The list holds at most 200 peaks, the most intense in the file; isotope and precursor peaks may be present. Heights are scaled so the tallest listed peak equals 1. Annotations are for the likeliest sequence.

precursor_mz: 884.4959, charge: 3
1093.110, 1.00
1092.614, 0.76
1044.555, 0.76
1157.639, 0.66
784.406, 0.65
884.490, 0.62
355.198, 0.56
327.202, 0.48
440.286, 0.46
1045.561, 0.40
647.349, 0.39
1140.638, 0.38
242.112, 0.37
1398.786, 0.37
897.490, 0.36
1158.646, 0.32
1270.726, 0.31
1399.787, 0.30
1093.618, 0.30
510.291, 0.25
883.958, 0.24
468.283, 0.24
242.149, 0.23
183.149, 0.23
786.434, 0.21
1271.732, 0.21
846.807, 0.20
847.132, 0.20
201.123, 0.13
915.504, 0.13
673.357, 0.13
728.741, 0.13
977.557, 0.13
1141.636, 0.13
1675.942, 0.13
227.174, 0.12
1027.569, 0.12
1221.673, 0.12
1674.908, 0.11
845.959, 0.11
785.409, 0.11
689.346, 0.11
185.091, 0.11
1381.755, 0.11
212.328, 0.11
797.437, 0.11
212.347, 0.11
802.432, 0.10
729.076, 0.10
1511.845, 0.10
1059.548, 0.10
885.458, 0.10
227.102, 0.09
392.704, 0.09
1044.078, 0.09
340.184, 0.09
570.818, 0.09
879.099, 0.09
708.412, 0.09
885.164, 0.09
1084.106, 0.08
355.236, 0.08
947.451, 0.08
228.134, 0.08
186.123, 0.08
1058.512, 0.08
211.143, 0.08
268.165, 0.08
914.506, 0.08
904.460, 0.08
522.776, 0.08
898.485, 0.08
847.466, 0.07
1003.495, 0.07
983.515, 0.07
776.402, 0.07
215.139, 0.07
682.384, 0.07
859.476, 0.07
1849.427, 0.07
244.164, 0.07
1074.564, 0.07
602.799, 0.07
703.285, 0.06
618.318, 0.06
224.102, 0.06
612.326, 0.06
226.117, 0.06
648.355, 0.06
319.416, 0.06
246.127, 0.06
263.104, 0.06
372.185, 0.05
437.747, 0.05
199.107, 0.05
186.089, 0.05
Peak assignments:
- 647.35: y6+
- 784.41: y7+
- 392.70: y7++
- 897.49: y8+
- 1044.56: y9+
- 522.78: y9++
- 1157.64: y10+
- 1270.73: y11+
- 1398.79: y12+
- 1511.85: y13+
- 1674.91: y14+
- 1044.08: y17++
- 1092.61: y18++
- 846.81: y22+++
- 211.14: b2+
- 355.20: b4+
- 468.28: b5+
- 977.56: b9+
- 1140.64: b10+
- 570.82: b10++
- 1381.76: b12+
- 914.51: y15-NH3++
- 1084.11: y18-NH3++
- 682.38: b12-H2O++
- 183.15: a2+
- 327.20: a4+
- 440.29: a5+
- 185.09: internal PS
- 199.11: internal PE-CO
- 201.12: internal SI
- 224.10: internal PSG-H2O
- 227.10: internal PE
- 227.17: internal II
- 242.11: internal PSG
- 242.15: internal LQ
- 268.17: internal GLP
- 340.18: internal LPE
- 355.24: internal LQI
- 510.29: internal PELK(+42.01)
- 673.36: internal PELK(+42.01)Y
- 786.43: internal PELK(+42.01)YL
- 648.36: y6+ isotope
- 785.41: y7+ isotope
- 1045.56: y9+ isotope
- 1093.11: y18++ isotope
- 1093.62: y18++ 2nd isotope
- 1141.64: b10+ isotope
- 1158.65: y10+ isotope
- 1271.73: y11+ isotope
- 1399.79: y12+ isotope
Best hit: IPSGLPELK(+42.01)YLQIIFLHSNSIAR (prob. 0.65); or (+42.01)-IPSGLPELKYLQIIFLHSNSIAR (prob. 0.25)
The doubt is over which residue is modified.
Protein's organism: Homo sapiens
Measured neutral mass: 2650.466 Da

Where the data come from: The origin of the sample is Homo sapiens. Recorded for this sample: material: lung tissue; clinical group: lung adenocarcinoma tumor; method: nanoLC-MS/MS, Q Exactive Plus, data-dependent, label-free. For digestion, trypsin was used. The method of fragmentation was HCD.